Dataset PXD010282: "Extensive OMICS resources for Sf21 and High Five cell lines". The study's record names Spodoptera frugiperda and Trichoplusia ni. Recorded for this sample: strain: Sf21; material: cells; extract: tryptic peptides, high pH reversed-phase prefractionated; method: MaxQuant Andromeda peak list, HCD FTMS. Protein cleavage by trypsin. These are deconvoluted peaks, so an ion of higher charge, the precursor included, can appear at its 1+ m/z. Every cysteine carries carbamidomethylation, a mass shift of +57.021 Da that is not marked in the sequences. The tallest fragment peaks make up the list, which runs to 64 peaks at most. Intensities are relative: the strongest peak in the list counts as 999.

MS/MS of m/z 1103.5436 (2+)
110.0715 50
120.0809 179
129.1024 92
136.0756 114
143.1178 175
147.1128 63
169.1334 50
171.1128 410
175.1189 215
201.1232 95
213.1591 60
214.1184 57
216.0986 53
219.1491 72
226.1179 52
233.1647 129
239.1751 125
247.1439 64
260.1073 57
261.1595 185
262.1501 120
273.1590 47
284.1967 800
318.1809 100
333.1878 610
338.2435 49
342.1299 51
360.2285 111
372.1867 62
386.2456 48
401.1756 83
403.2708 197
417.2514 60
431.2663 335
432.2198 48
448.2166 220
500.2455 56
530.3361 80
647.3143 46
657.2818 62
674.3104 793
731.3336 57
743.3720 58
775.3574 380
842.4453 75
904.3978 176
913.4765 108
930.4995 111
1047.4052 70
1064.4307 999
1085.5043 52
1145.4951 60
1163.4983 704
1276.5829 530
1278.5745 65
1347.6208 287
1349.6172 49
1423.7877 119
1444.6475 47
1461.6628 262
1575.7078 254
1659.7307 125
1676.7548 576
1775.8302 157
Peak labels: 175.1189 is y1, 262.1501 is y2, 333.1878 is y3, 448.2166 is y4, 674.3104 is y6, 775.3574 is y7, 904.3978 is y8, 1064.4307 is y9, 1163.4983 is y10, 1276.5829 is y11, 1347.6208 is y12, 1461.6628 is y13, 731.3336 is y13++, 1575.7078 is y14, 1676.7548 is y15, 1775.8302 is y16, 171.1128 is b2, 284.1967 is b3, 431.2663 is b4, 530.3361 is b5, 930.4995 is b9, 657.2818 is y6-NH3, 1047.4052 is y9-NH3, 1145.4951 is y10-H2O, 1444.6475 is y13-NH3, 1659.7307 is y15-NH3, 842.4453 is b8-NH3, 913.4765 is b9-NH3, 143.1178 is a2, 403.2708 is a4, 201.1232 is int. VT, 213.1591 is int. VL, 216.0986 is int. TN, 219.1491 is int. FV-CO, 233.1647 is int. LF-CO, 247.1439 is int. FV, 260.1073 is int. VC, 261.1595 is int. LF, 342.1299 is int. PED, 360.2285 is int. VLF, 401.1756 is int. TNNA, 120.0809 is F immonium
Ranked matches:
* AVLFVTNNALVCETPEDASR	99%
Modified residues: only the fixed ones | Elemental formula: C94H152N26O33S | Mass error: -0.4 ppm | Matched intensity: 87% | Bonds covered: 17 of 19 | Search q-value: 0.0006 | Neutral mass: 2205.073 Da | Order not shown by the fragments: A1-V2, P15-E16